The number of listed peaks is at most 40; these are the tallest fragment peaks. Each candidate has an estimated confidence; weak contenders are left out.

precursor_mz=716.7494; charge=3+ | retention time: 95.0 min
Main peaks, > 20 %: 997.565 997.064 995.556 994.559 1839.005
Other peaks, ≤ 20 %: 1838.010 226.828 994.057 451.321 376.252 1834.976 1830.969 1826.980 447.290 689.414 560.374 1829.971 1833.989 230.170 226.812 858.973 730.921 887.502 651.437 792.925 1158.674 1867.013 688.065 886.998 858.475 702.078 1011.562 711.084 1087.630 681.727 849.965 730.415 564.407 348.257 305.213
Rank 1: (tmtpro)-AALESTLAAITESLK(tmtpro) with a sodium ion in place of a proton (+21.982 Da) (unlocalised)
Est. probability: 90%
Peak assignments:
m/z 305.213: tag ion
m/z 348.257: a1
m/z 376.252: b1
m/z 447.290: b2
m/z 451.321: y1
m/z 560.374: b3
m/z 564.407: y2
m/z 651.437: y3
m/z 689.414: b4
m/z 711.084: parent-NH3+++
m/z 730.415: y11++
m/z 730.921: y11++ M+1
m/z 886.998: y14++
m/z 887.502: y14++ M+1
m/z 1087.630: y7
m/z 1158.674: y8

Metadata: Cleavage enzyme: trypsin. The instrument in this experiment was Orbitrap Fusion Lumos.